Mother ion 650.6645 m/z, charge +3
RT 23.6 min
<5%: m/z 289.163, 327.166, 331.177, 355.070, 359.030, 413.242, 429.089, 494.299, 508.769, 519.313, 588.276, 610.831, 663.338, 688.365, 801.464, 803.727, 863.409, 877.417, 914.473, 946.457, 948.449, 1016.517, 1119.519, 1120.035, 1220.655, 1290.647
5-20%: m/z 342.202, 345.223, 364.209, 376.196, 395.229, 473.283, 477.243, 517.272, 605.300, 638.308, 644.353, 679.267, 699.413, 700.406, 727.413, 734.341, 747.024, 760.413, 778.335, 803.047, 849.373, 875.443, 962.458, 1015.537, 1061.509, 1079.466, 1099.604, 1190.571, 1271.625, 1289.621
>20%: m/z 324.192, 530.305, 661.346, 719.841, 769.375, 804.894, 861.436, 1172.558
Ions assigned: {"345.223": "y(3)", "473.283": "y(4)", "530.305": "y(5)", "661.346": "y(6)", "331.177": "y(6)²⁺", "760.413": "y(7)", "875.443": "y(8)", "1119.519": "y(10)", "638.308": "y(11)²⁺", "719.841": "y(12)²⁺", "769.375": "y(13)²⁺", "804.894": "y(14)²⁺", "861.436": "y(15)²⁺", "342.202": "b(3)", "413.242": "b(4)", "1190.571": "b(10)", "324.192": "b(3)-H2O", "395.229": "b(4)-H2O", "494.299": "b(5)-H2O", "1172.558": "b(10)-H2O", "1271.625": "b(11)-H2O"}
Proposed peptide: EVLAVYRDEDVMGQVAR (0.99)
Theoretical neutral mass: 1948.9677 Da
Explained intensity: 69%
Bond coverage: 12 of 16
Observed mass: 1948.972 Da
Residues whose order the peaks leave open: E1-V2, D8-E9, V15-R17

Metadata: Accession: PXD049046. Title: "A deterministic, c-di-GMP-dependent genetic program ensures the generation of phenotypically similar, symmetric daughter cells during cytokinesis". The sample originates from Myxococcus xanthus. Proteins were proteolysed with trypsin. Tandem mass spectra were obtained on Orbitrap Exploris 480 by means of HCD fragmentation.